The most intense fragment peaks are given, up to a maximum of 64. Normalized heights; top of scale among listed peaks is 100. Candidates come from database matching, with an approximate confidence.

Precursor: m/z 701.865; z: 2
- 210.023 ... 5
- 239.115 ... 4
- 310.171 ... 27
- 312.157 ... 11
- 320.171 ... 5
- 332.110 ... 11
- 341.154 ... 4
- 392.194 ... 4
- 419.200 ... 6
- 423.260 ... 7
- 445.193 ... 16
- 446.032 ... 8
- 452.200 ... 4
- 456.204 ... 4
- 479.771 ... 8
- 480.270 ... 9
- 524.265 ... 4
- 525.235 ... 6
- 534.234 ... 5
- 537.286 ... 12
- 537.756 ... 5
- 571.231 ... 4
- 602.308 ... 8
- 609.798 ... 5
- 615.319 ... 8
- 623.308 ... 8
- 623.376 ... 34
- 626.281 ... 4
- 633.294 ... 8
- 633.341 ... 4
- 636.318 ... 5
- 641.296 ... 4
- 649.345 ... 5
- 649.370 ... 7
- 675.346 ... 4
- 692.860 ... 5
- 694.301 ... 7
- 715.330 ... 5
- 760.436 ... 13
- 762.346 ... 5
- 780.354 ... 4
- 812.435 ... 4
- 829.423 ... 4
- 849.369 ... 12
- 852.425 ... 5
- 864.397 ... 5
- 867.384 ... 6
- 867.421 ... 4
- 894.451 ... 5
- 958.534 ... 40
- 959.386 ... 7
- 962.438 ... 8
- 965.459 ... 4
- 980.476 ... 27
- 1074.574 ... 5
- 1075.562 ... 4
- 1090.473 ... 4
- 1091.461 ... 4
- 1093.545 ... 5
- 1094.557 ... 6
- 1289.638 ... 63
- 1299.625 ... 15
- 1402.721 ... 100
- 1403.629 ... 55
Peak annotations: 239.115 -> internal TH, 312.157 -> b3-H2O, 332.110 -> internal SED, 423.260 -> y3, 445.193 -> b4, 479.771 -> y8^2+, 480.270 -> y8^2+ isotope, 537.286 -> y9^2+, 623.376 -> y5, 636.318 -> y11-H2O^2+, 649.370 -> internal PTHTVI, 692.860 -> precursor-H2O^2+, 760.436 -> y6, 762.346 -> b7-H2O, 780.354 -> b7, 958.534 -> y8, 980.476 -> b9, 1093.545 -> b10, 1289.638 -> y11, 1402.721 -> precursor
Top hit: LSEDPTHTVIYK, 0.99
Molecular formula: C63H99N15O21 | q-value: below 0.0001 | Protein: TPR repeat protein oca3 (oca3, O60110) | Taxon: Schizosaccharomyces pombe

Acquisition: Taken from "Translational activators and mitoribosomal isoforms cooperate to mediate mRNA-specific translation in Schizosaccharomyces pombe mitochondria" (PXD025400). This sample is of Schizosaccharomyces pombe 927 origin. enzyme=trypsin. Acquired on timsTOF Pro.